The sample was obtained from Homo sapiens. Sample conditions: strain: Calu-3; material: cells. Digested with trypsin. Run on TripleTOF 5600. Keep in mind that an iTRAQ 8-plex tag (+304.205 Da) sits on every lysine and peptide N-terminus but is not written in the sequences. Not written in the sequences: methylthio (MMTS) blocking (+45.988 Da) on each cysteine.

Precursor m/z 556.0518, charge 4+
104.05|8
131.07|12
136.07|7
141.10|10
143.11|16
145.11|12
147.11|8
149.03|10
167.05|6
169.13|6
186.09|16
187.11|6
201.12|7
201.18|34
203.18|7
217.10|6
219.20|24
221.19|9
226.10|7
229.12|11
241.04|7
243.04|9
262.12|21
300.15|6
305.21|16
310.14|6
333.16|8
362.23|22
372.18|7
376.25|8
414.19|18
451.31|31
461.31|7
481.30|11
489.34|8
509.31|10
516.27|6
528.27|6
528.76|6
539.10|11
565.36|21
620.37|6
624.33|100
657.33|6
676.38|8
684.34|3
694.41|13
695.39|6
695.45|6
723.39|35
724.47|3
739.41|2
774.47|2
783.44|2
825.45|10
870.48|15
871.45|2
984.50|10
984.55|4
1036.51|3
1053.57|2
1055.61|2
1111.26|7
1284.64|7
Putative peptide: GFDVFNALDLMENK
Confidence: very high, 99%
Competing matches: nothing close
Modifications: only the fixed ones
Molecular formula: C86[13C]14H157N23[15N]2O29S
Calculated monoisotopic mass: 2220.1710 Da
Error: +3.2 ppm
Cleavages seen: 11 of 13
Neutral mass: 2220.178 Da
Order taken from the database: A7-L8, D9-L10
Fragment annotation: 104.05 immonium M, 186.09 int(NA), 262.12 int(FN), 333.16 int(FNA), 362.23 b1, 451.31 y1, 481.30 a2, 509.31 b2, 565.36 y2, 624.33 b3, 676.38 y9^2+, 694.41 y3, 723.39 b4, 825.45 y4, 870.48 b5, 984.50 b6, 1036.51 y6-NH3, 1053.57 y6